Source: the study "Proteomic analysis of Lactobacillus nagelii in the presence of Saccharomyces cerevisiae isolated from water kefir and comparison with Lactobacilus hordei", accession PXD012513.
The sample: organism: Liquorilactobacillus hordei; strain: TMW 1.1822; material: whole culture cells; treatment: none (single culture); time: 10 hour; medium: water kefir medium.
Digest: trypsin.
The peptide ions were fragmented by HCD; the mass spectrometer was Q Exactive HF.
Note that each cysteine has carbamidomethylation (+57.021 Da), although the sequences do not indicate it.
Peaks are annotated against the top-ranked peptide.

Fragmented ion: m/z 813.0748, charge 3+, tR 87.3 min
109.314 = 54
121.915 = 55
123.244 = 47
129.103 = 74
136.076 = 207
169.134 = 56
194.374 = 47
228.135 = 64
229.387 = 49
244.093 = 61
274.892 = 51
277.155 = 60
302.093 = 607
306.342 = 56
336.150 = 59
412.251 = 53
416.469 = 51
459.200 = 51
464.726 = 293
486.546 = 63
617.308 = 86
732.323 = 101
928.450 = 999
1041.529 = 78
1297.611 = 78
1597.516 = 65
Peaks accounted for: 617.308 [y5], 732.323 [y6 +D], 928.450 [y8 +PV], 464.726 [y8^2], 1041.529 [y9 +I], 1297.611 [b10], 244.093 [int NE], 277.155 [int YL], 136.076 [imm(Y)]
Potential peptides:
  AKQWTYLYNEVIPVDQGQER [90%]
Mods: none | Chemical formula: C110H165N29O34 | Precursor mass error: -2.0 ppm | Explained intensity: 57% | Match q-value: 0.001 | Protein match: Acetyltransferase (BSQ49_05850, A0A3Q8CEU2)